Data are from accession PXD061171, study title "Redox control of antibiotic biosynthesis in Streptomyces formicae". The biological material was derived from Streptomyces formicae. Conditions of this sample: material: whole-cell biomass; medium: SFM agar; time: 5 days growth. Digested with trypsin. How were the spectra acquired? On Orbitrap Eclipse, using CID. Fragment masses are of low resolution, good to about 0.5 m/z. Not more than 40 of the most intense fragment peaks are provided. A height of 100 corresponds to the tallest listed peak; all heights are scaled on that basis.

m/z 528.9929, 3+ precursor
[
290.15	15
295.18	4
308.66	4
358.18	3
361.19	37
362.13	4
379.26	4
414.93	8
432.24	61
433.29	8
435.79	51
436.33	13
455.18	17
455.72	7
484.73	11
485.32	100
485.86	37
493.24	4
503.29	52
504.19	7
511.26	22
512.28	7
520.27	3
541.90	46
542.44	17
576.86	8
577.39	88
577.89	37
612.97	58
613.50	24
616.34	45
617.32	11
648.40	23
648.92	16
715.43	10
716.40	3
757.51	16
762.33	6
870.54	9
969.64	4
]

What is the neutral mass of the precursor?
First m/z − 1.00728, then × 3: 1583.957 Da.

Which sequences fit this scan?
[TMTpro]-IPLEIVIAAADR, 0.99

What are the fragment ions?
290.15 = y(2)+; 361.19 = y(3)+; 432.24 = y(4)+; 503.29 = y(5)+; 616.34 = y(6)+; 308.66 = y(6)++; 715.43 = y(7)+; 358.18 = y(7)++; 414.93 = y(8)++; 757.51 = b(4)+; 379.26 = b(4)++; 870.54 = b(5)+; 435.79 = b(5)++; 969.64 = b(6)+; 485.32 = b(6)++; 541.90 = b(7)++; 577.39 = b(8)++; 612.97 = b(9)++; 648.40 = b(10)++; 362.13 = y(3)+ 13C; 433.29 = y(4)+ 13C; 504.19 = y(5)+ 13C; 617.32 = y(6)+ 13C; 716.40 = y(7)+ 13C

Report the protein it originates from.
3,7-dideoxy-D-threo-hepto-2, 6-diulosonate synthase (KY5_6733, A0A291QJ63), residues 128 to 139.

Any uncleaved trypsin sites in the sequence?
No missed cleavages.

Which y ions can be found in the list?
y2, y3, y4, y5, y6, y7 and y8.

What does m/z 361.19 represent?
What appears at m/z 361.19 is y(3)+, namely the last 3 residues (ADR), charge 1+.